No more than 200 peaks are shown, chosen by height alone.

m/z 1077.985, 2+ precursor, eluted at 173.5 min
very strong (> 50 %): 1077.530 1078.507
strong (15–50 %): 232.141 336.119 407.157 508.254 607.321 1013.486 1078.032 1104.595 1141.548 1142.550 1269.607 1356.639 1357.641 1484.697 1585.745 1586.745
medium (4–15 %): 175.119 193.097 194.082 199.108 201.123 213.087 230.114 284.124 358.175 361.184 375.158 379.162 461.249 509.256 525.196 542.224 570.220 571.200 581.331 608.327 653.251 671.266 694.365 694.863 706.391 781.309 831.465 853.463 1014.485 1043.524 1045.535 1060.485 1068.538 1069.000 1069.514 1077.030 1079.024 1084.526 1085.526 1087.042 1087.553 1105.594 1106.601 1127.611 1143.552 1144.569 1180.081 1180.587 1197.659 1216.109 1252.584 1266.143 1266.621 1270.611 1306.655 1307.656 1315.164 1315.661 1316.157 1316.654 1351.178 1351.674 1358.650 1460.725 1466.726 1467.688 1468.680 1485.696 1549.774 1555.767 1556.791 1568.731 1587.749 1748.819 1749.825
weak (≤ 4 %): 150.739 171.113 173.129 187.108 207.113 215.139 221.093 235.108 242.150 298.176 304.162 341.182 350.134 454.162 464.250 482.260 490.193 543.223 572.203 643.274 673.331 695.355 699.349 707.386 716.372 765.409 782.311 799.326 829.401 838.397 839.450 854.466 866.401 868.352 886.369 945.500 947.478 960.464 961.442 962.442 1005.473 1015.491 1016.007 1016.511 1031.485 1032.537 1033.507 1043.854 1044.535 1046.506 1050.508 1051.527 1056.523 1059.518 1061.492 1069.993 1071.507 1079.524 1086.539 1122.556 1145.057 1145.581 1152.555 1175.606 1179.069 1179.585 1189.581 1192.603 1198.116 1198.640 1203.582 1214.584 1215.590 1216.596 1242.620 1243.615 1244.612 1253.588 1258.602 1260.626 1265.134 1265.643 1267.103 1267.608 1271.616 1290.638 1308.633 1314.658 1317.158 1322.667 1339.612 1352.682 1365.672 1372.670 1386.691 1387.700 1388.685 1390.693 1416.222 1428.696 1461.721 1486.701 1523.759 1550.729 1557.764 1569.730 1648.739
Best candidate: GYDAYTQSQGAC(cam)FVVFEGR, 0.99
Molecular formula: C95H135N25O31S
Calculated mass: 2153.9477 Da
Intensity explained: 44%
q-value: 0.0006
Observed mass: 2153.955 Da
Peptide ends: one end was not made by the enzyme
Order taken from the database: G1-Y2
Peak assignments:
| m/z | ion |
|---|---|
| 1356.639 | y12 |
| 1141.548 | y10 |
| 508.254 | y4 |
| 1585.745 | y14 |
| 607.321 | y5 |
| 1357.641 | y12 isotope |
| 232.141 | y2 |
| 1142.550 | y10 isotope |
| 1586.745 | y14 isotope |
| 1484.697 | y13 |
| 407.157 | b4 |
| 1269.607 | y11 |
| 336.119 | b3 |
| 1013.486 | y8 |
| 361.184 | y3 |
| 1485.696 | y13 isotope |
| 175.119 | y1 |
| 1270.611 | y11 isotope |
| 706.391 | y6 |
| 853.463 | y7 |
| 1014.485 | y8 isotope |
| 1084.526 | y9 |
| 542.224 | a5 |
| 608.327 | y5 isotope |
| 570.220 | b5 |
| 509.256 | y4 isotope |
| 1748.819 | y15 |
| 1358.650 | y12 2nd isotope |
| 781.309 | b7-18 |
| 1749.825 | y15 isotope |
| 1085.526 | y9 isotope |
| 1143.552 | y10 2nd isotope |
| 671.266 | b6 |
| 1587.749 | y14 2nd isotope |
| 230.114 | int(TQ) |
| 193.097 | a2 |
| 1252.584 | y11-17 |
| 1568.731 | y14-17 |
| 653.251 | b6-18 |
| 379.162 | a4 |
| 221.093 | b2 |
| 854.466 | y7 isotope |
| 1339.612 | y12-17 |
| 350.134 | int(YDA) |
| 543.223 | a5 isotope |
| 866.401 | y15-17(2+) |
| 799.326 | b7 |
| 1015.491 | y8 2nd isotope |
| 1569.730 | y14-17 isotope |
| 1486.701 | y13 2nd isotope |
| 235.108 | int(AY) |
| 868.352 | b8-18 |
| 1271.616 | y11 2nd isotope |
| 782.311 | b7-18 isotope |
| 643.274 | a6 |
| 207.113 | int(AY-28) |
| 1253.588 | y11-17 isotope |

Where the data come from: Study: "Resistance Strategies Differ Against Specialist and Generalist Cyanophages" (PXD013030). Conditions of this sample: organism: Synechococcus; treatment: cyanophage infection. Proteins were subjected to digestion with trypsin. MS instrument: Q Exactive | fragmentation: HCD.